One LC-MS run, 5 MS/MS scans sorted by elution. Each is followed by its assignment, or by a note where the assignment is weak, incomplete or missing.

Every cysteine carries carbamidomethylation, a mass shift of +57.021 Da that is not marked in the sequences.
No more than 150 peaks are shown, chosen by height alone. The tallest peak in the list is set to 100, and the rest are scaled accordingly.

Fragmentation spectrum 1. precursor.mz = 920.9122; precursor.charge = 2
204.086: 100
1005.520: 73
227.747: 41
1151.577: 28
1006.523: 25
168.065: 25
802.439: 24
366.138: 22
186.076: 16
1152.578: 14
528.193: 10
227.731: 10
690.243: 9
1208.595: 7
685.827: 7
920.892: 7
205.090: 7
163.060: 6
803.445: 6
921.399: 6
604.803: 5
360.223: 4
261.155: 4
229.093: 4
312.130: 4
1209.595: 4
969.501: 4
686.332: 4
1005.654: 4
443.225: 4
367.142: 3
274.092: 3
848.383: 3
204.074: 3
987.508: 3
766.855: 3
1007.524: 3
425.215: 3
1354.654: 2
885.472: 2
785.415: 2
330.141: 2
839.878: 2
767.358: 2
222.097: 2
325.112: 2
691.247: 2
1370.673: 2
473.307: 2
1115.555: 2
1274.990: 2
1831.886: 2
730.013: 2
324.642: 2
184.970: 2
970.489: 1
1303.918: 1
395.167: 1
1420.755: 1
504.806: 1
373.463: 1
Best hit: N[+1038.3751]NTIVNK
Confidence: fairly high, 90%
Matched intensity: 76%
Marked peaks:
mz,ion
261.155,y2
360.223,y3
473.307,y4
229.093,b2
330.141,b3
443.225,b4
312.130,b3-H2O
425.215,b4-H2O
168.065,oxonium HexNAc-2H2O
186.076,oxonium HexNAc-H2O
204.086,oxonium HexNAc
366.138,oxonium HexHexNAc
528.193,oxonium Hex2HexNAc
604.803,Y2++
685.827,Y3++
766.855,Y4++
802.439,Y0
1005.520,Y1
1151.577,Y1+Fuc
1208.595,Y2
1354.654,Y2+Fuc
205.090,oxonium HexNAc isotope
367.142,oxonium HexHexNAc isotope
686.332,Y3++ isotope
767.358,Y4++ isotope
803.445,Y0 isotope
1006.523,Y1 isotope
1007.524,Y1 2nd isotope
1152.578,Y1+Fuc isotope
1209.595,Y2 isotope

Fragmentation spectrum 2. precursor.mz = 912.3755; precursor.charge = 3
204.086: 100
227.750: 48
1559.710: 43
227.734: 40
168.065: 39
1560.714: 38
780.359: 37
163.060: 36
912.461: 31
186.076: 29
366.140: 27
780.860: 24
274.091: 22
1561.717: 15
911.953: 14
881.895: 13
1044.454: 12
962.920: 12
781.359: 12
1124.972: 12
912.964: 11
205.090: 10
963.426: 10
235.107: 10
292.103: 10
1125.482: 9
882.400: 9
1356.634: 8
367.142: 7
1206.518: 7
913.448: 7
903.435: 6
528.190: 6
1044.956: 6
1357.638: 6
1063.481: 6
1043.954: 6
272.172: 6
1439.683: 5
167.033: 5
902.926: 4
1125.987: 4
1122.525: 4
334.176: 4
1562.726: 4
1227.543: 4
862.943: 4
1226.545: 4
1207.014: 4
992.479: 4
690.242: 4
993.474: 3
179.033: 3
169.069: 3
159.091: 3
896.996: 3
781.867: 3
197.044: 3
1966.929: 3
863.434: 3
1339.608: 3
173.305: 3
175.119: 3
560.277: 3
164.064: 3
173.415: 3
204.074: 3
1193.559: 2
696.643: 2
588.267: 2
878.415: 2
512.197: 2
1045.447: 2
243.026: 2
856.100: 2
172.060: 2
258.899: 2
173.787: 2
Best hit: YAVYWNSSNPR carrying about 1378 Da of N-glycan of unsettled composition
Confidence: fairly high, 90%
Marked peaks:
mz,ion
175.119,y1
272.172,y2
560.277,y5
1122.525,y9
1193.559,y10
235.107,b2
334.176,b3
168.065,oxonium HexNAc-2H2O
186.076,oxonium HexNAc-H2O
204.086,oxonium HexNAc
366.140,oxonium HexHexNAc
528.190,oxonium Hex2HexNAc
588.267,Y2+++
780.359,Y1++
881.895,Y2++
962.920,Y3++
1043.954,Y4++
1124.972,Y5++
1356.634,Y0
1559.710,Y1
159.091,immonium W
169.069,oxonium HexNAc-2H2O isotope
205.090,oxonium HexNAc isotope
367.142,oxonium HexHexNAc isotope
780.860,Y1++ isotope
781.359,Y1++ 2nd isotope
781.867,Y1++ 3rd isotope
882.400,Y2++ isotope
963.426,Y3++ isotope
1044.454,Y4++ isotope
1044.956,Y4++ 2nd isotope
1125.482,Y5++ isotope
1125.987,Y5++ 2nd isotope
1357.638,Y0 isotope
1560.714,Y1 isotope
1561.717,Y1 2nd isotope
1562.726,Y1 3rd isotope

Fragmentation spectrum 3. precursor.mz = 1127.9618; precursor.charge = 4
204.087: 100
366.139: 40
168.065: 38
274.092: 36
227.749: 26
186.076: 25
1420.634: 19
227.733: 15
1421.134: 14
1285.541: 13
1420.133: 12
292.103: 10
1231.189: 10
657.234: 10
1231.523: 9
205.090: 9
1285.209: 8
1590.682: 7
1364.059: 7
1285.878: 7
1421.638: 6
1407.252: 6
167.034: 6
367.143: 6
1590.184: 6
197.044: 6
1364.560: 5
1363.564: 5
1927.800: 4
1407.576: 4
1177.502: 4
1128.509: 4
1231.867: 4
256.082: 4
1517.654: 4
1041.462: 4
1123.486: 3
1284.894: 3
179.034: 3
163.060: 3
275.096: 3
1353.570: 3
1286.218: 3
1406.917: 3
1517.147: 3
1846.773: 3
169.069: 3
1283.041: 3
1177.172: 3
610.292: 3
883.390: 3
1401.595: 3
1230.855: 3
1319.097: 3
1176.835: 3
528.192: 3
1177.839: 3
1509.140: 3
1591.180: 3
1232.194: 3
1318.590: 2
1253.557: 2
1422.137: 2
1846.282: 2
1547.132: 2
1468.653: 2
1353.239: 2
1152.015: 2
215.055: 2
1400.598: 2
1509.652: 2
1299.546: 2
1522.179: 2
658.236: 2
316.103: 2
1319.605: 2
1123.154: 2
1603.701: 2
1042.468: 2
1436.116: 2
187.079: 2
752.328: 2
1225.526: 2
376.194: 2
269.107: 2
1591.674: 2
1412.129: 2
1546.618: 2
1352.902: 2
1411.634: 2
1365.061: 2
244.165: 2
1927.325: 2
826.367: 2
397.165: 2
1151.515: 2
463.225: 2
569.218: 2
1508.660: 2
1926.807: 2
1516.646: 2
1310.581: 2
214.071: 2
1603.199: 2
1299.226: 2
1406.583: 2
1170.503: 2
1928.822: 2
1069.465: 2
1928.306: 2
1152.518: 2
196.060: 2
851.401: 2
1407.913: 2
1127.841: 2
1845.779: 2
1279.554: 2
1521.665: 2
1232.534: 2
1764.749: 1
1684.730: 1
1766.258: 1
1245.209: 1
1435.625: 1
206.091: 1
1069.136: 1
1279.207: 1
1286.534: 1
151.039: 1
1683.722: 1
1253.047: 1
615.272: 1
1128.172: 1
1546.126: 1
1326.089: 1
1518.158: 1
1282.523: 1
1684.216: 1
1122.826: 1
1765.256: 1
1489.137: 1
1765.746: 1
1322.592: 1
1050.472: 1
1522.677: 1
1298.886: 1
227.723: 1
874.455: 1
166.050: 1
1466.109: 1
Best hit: MHQAFHVN[+1872.6505]ATVTEEGTGSEFSGSGR
Confidence: fairly high, 90%
Matched intensity: 58%
Marked peaks:
mz,ion
376.194,y4
463.225,y5
610.292,y6
826.367,y8
883.390,y9
1041.462,y11
1170.503,y12
1400.598,y14
269.107,b2
397.165,b3
615.272,b5
752.328,b6
851.401,b7
1282.523,y13-NH3
168.065,oxonium HexNAc-2H2O
186.076,oxonium HexNAc-H2O
204.087,oxonium HexNAc
274.092,oxonium NeuAc-H2O
292.103,oxonium NeuAc
366.139,oxonium HexHexNAc
528.192,oxonium Hex2HexNAc
657.234,oxonium HexHexNAcNeuAc
1122.826,Y4+++
1176.835,Y5+++
1318.590,Y0++
1420.133,Y1++
1521.665,Y2++
1683.722,Y4++
1764.749,Y5++
169.069,oxonium HexNAc-2H2O isotope
187.079,oxonium HexNAc-H2O isotope
205.090,oxonium HexNAc isotope
206.091,oxonium HexNAc 2nd isotope
275.096,oxonium NeuAc-H2O isotope
367.143,oxonium HexHexNAc isotope
658.236,oxonium HexHexNAcNeuAc isotope
1042.468,y11 isotope
1123.154,Y4+++ isotope
1123.486,Y4+++ 2nd isotope
1177.172,Y5+++ isotope
1177.502,Y5+++ 2nd isotope
1177.839,Y5+++ 3rd isotope
1319.097,Y0++ isotope
1319.605,Y0++ 2nd isotope
1401.595,y14 isotope
1420.634,Y1++ isotope
1421.134,Y1++ 2nd isotope
1421.638,Y1++ 3rd isotope
1522.179,Y2++ isotope
1522.677,Y2++ 2nd isotope
1684.216,Y4++ isotope
1684.730,Y4++ 2nd isotope
1765.256,Y5++ isotope
1765.746,Y5++ 2nd isotope
1766.258,Y5++ 3rd isotope

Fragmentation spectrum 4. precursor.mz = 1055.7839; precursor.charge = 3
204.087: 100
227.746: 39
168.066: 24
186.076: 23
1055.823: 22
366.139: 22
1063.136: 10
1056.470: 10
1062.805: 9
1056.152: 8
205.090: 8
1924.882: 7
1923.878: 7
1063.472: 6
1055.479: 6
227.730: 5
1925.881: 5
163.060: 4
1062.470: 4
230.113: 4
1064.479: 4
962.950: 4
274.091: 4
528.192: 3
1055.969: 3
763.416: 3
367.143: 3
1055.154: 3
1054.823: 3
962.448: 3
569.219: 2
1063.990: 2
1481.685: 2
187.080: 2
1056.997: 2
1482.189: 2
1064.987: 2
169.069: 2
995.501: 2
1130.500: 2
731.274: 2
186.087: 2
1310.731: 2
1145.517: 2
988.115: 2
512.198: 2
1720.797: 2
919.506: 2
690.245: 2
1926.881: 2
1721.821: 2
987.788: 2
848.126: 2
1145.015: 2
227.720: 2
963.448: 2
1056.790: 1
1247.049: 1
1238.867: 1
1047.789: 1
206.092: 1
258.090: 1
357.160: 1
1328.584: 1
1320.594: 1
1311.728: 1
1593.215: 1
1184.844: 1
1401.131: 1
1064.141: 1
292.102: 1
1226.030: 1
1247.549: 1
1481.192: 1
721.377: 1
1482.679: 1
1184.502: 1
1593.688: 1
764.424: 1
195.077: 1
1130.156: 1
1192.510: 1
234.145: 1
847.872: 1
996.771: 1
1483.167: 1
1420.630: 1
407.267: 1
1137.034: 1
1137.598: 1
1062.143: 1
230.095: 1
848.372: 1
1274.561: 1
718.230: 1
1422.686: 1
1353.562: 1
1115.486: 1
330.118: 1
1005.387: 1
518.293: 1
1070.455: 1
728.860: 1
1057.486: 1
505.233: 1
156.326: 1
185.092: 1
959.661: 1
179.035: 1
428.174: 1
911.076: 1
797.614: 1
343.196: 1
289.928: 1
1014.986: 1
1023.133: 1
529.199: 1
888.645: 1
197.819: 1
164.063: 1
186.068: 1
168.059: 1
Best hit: no peptide assigned

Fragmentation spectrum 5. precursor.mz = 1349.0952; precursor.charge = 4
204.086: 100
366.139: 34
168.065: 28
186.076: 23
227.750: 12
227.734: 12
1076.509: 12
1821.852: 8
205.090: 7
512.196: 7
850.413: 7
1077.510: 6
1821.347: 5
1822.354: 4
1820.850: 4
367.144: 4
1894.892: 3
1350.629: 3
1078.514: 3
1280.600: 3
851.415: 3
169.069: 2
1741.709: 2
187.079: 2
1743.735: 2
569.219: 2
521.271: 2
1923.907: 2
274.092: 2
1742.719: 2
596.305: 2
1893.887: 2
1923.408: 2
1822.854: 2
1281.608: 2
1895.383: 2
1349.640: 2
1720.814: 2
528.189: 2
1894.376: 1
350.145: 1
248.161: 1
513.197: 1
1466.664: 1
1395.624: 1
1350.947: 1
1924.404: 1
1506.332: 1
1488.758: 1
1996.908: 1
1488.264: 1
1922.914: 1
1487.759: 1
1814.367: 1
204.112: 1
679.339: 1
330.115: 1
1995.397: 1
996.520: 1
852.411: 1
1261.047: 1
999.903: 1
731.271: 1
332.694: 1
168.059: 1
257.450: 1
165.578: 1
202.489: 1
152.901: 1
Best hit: QSIVNATANLGQSVTLVCDADGFPEPTMSWTK, glycosylated (about 1956 Da of glycan, composition uncertain)
Confidence: fairly high, 90%
Marked peaks:
mz,ion
248.161,y2
521.271,y4
850.413,y7
1076.509,y9
1280.600,y11
1395.624,y12
1466.664,y13
1741.709,y15
596.305,b6-NH3
168.065,oxonium HexNAc-2H2O
186.076,oxonium HexNAc-H2O
204.086,oxonium HexNAc
366.139,oxonium HexHexNAc
512.196,oxonium HexHexNAcFuc
528.189,oxonium Hex2HexNAc
1820.850,Y1++
1893.887,Y1+Fuc++
169.069,oxonium HexNAc-2H2O isotope
187.079,oxonium HexNAc-H2O isotope
205.090,oxonium HexNAc isotope
367.144,oxonium HexHexNAc isotope
513.197,oxonium HexHexNAcFuc isotope
851.415,y7 isotope
852.411,y7 2nd isotope
1077.510,y9 isotope
1078.514,y9 2nd isotope
1281.608,y11 isotope
1742.719,y15 isotope
1743.735,y15 2nd isotope
1821.347,Y1++ isotope
1821.852,Y1++ 2nd isotope
1822.354,Y1++ 3rd isotope
1894.376,Y1+Fuc++ isotope
1894.892,Y1+Fuc++ 2nd isotope
1895.383,Y1+Fuc++ 3rd isotope

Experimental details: Protease for the digest: trypsin. For these spectra the fragmentation method was HCD.